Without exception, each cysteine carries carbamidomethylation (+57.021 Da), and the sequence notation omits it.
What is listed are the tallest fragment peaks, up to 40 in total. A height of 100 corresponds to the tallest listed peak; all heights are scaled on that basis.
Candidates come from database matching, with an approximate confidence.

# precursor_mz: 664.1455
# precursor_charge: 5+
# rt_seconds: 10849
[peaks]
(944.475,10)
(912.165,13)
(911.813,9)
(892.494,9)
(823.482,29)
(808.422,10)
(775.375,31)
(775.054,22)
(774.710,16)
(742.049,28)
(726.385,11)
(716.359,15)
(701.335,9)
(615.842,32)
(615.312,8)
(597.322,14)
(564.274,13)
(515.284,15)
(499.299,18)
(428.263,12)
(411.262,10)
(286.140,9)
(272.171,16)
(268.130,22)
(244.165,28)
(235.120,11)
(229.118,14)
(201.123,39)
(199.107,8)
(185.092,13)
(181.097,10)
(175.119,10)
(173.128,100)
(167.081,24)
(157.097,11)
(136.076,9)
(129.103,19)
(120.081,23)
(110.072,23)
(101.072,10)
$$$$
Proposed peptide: TVPSTPTLVVPHRTDGFAEAIHS[Phospho]PQVAGVPR, 0.90
Mods: phosphorylation on S23; Molecular formula: C144H231N42O46P; Intensity explained: 67%
Annotated peaks: y1 at 175.119 | y2 at 272.171 | y4 at 428.263 | y5 at 499.299 | y8 at 823.482 | y10++ at 564.274 | y21+++ at 774.710 | y26+++ at 944.475 | b2 at 201.123 | y9-H3PO4 at 892.494 | y10-H3PO4++ at 515.284 | a2 at 173.128 | GV-CO internal at 129.103 | GV internal at 157.097 | PS-H2O internal at 167.081 | TP-H2O internal at 181.097 | PS internal at 185.092 | TP internal at 199.107 | PH internal at 235.120 | PST-H2O internal at 268.130 | PST internal at 286.140 | PTLV internal at 411.262 | PSTPTL internal at 597.322 | imm. Q at 101.072 | imm. H at 110.072 | imm. F at 120.081

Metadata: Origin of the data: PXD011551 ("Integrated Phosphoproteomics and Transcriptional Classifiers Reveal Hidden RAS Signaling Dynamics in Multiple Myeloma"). The specimen is from Homo sapiens. Sample details: health: multiple myeloma; strain: AMO-1; extract: phosphopeptide enrichment (Fe3+-IMAC). Protein cleavage by trypsin. How were the spectra acquired? On Q Exactive Plus, using HCD.